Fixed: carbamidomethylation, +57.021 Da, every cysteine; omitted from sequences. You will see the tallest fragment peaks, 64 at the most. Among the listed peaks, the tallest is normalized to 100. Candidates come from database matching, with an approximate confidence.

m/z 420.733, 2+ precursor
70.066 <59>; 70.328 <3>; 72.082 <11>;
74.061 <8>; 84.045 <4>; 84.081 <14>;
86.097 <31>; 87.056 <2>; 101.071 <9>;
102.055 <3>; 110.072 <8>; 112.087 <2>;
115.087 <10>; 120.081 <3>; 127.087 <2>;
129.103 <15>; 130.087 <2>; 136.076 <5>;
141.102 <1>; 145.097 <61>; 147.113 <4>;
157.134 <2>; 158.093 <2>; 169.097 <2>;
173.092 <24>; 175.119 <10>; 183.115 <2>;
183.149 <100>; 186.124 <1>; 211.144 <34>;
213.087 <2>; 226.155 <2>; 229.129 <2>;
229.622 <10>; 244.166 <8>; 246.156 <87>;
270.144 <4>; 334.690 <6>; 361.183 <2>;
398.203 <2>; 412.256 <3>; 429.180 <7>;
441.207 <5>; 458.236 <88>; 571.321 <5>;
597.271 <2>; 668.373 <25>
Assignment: TAPIPDAR
ID confidence: confident
Other candidates: none
Modifications: none | Molecular formula: C36H61N11O12 | Share of listed intensity explained: 82% | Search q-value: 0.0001 | Order not shown by the fragments: T1-A2
Fragment assignments: 70.066 (P immonium), 74.061 (a1), 86.097 (L/I immonium), 112.087 (R-NH3 immonium), 141.102 (internal AP-CO), 145.097 (a2), 158.093 (y1-NH3), 169.097 (internal AP), 173.092 (b2), 175.119 (y1), 183.149 (internal PI-CO), 211.144 (internal PI), 213.087 (internal PD), 229.129 (y2-NH3), 229.622 (y4++), 246.156 (y2), 270.144 (b3), 334.690 (y6++), 361.183 (y3), 441.207 (y4-NH3), 458.236 (y4), 571.321 (y5), 668.373 (y6)

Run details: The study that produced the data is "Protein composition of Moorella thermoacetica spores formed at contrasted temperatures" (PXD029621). Sample: Moorella thermoacetica ATCC 39073. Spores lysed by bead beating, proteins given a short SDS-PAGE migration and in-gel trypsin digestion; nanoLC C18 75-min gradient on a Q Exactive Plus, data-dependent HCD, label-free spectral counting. Experimental condition: strain: ATCC 39073; material: spores; treatment: sporulation at 55 °C; medium: meat liver agar; extract: total spore protein extract. Protease: trypsin. The fragmentation method was HCD, and the measurements were made on Exactive Plus.